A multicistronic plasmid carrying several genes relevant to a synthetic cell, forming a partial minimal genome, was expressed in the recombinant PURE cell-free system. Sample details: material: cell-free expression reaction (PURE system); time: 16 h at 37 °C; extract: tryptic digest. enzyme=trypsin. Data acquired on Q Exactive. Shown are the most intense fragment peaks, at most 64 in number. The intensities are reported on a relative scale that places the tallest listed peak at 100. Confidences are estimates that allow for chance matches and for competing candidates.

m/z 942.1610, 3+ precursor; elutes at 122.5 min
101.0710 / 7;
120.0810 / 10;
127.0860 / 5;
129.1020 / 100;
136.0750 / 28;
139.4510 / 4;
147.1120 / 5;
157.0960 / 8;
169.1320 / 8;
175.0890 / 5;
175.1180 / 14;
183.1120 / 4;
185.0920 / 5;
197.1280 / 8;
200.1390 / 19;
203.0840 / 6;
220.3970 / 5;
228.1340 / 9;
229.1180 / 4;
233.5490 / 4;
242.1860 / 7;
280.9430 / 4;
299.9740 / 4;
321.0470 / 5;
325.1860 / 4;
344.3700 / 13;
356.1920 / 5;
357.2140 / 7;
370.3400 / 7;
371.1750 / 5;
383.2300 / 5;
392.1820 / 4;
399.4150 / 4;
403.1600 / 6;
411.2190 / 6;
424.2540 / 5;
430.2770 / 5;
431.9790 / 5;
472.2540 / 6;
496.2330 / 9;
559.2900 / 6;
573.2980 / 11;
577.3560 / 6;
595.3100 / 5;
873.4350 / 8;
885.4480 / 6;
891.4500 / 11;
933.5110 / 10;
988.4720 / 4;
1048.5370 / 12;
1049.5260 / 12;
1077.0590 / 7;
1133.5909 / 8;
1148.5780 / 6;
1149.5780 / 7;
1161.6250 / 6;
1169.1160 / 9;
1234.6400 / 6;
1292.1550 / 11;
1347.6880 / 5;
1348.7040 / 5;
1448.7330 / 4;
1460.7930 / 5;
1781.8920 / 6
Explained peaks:
| m/z | ion |
|---|---|
| 120.0810 | imm. F |
| 175.1180 | y1 |
| 242.1860 | b2 |
| 357.2140 | b3 |
| 430.2770 | y4 |
| 559.2900 | b5 |
| 933.5110 | y8 |
| 1048.5370 | y9 |
| 1077.0590 | y19++ |
| 1133.5909 | y20++ |
| 1161.6250 | y10 |
| 1169.1160 | y21++ |
| 1234.6400 | y22++ |
| 1292.1550 | y23++ |
| 1347.6880 | y12 |
| 1448.7330 | y13 |
Ranking:
1. LKDMALEDVLIITGELDENLFLAAR, carrying a sodium ion in place of a proton (+21.982 Da) at an undetermined site: fairly high, 90%
Observed mass: 2823.461 Da